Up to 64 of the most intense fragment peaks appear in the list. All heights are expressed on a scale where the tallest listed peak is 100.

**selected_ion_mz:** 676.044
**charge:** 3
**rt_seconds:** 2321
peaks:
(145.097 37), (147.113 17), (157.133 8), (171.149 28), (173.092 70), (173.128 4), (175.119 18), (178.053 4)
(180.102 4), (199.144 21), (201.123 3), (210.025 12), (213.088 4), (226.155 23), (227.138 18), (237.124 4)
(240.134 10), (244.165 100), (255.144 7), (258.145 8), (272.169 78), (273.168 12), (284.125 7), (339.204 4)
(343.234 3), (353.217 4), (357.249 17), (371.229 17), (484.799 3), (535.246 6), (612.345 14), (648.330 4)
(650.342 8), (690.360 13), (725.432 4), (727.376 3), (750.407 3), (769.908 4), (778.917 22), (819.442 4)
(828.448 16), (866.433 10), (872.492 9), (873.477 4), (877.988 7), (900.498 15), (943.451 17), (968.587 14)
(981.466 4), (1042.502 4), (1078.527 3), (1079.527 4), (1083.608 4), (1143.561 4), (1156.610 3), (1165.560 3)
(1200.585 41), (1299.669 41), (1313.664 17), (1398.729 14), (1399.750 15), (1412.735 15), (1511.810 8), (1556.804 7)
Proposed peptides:
1. TAVVVGTVTDDVRIQDIPK	99%
Molecular formula: C88H152N24O30
Intensity explained: 51%
Stretches of unproven order: T1-A2, T7-V8, T9-D10, V12-D16
Annotation: 244.165 y2+, 173.092 b2+, 145.097 a2+, 171.149 internal VV-CO, 226.155 y2-H2O+, 778.917 y14++, 199.144 internal VV, 227.138 y2-NH3+, 147.113 y1+, 357.249 y3+, 371.229 b4+, 828.448 y15++, 968.587 y8+, 240.134 internal VGT-H2O, 258.145 internal VGT, 650.342 y11++, 877.988 y16++, 819.442 y15-H2O++, 173.128 internal TV-CO, 1083.608 y9+, 353.217 b4-H2O+, 769.908 y14-H2O++, 484.799 y8++, 750.407 y13++, 343.234 a4+, 201.123 internal TV

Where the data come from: The material is from Salmo salar. The study tested how diets with graded levels of black soldier fly larvae meal or paste, replacing part of the protein of a fishmeal and plant protein control diet, affect gut health, immune response and the skin mucus proteome of pre-smolt Atlantic salmon. Seven diets (two controls, three larvae meal levels, two larvae paste levels) were fed to triplicate tanks for seven weeks, and skin mucus from three fish per diet was analysed by label-free proteomics. The sample: material: skin mucus; time: 7 weeks of feeding. Proteolysis was carried out with trypsin. Acquired on Q Exactive with HCD.